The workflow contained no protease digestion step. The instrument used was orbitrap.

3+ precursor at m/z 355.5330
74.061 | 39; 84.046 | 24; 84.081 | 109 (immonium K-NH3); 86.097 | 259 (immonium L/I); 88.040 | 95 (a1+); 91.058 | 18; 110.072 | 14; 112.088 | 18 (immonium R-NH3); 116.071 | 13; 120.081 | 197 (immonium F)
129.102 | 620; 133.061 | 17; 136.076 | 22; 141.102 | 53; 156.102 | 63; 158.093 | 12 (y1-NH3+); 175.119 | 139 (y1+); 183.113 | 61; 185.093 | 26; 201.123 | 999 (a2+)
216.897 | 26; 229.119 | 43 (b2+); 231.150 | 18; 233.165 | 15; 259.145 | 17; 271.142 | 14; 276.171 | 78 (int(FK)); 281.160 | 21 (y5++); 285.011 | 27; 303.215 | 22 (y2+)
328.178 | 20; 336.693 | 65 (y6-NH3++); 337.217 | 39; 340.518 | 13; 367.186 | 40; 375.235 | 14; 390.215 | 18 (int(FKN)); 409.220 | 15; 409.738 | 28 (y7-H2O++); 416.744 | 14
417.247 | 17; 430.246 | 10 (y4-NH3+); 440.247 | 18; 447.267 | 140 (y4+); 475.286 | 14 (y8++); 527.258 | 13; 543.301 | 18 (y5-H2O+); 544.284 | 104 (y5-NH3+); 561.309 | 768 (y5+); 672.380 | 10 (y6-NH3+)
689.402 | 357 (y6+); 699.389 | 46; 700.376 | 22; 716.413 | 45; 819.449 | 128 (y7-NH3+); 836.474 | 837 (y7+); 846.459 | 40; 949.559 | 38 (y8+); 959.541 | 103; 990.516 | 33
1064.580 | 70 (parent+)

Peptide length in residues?
It has 9 residues.

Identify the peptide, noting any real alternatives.
DIFKNGSKR 99%

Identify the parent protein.
Putative uncharacterized protein ENSP00000382790 (A8MVM7), residues 10 to 18.

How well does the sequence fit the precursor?
Calculated m/z 355.5331 implies an error of -0.3 ppm.

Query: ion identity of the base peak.
The ion observed at m/z 201.123 is a2+. It represents the first 2 residues (DI), charge 1+, minus CO.